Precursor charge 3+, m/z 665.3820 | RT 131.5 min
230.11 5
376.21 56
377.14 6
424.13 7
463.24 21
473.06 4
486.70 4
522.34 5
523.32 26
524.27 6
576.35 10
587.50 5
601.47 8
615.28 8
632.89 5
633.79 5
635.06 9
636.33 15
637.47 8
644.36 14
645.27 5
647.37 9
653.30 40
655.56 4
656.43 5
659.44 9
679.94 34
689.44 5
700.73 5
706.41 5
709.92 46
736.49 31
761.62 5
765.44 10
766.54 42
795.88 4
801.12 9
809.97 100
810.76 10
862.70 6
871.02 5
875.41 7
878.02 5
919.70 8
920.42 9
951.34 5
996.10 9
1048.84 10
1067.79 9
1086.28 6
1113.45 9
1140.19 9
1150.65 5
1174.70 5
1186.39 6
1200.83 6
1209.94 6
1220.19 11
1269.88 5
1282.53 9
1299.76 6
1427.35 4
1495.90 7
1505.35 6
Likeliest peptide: [TMT6plex]-FRENVPAWEIFK[TMT6plex]
Confidence in the match: high
Other possibilities: n/a
Modifications: a TMT 6/10/11-plex tag on the N-terminus and a TMT 6/10/11-plex tag on K12
Chemical formula: C90[13C]8H146N20[15N]2O22
Calculated mass: 1993.1191 Da
Matched intensity: 32%
Bonds covered: 7 of 11
Organism: Homo sapiens
Fragment annotation: y1 = 376.21, b9(2+) = 679.94, b10(2+) = 736.49, y2 = 523.32, y3 = 636.33, b3-H2O = 644.36, y4 = 765.44, precursor-H2O(3+) = 659.44, b11-H2O(2+) or y11-NH3(2+) = 801.12, y3+i = 637.47, b8(2+) = 615.28, b5 = 875.41, y2+i = 524.27, b7(2+) = 522.34, y5 = 951.34, b6(2+) = 486.70

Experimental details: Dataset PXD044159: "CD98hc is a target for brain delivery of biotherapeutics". Taxon: Homo sapiens. enzyme=trypsin. The instrument in this experiment was Orbitrap Fusion; ions were fragmented by CID. Fragment m/z values are accurate only to about 0.5.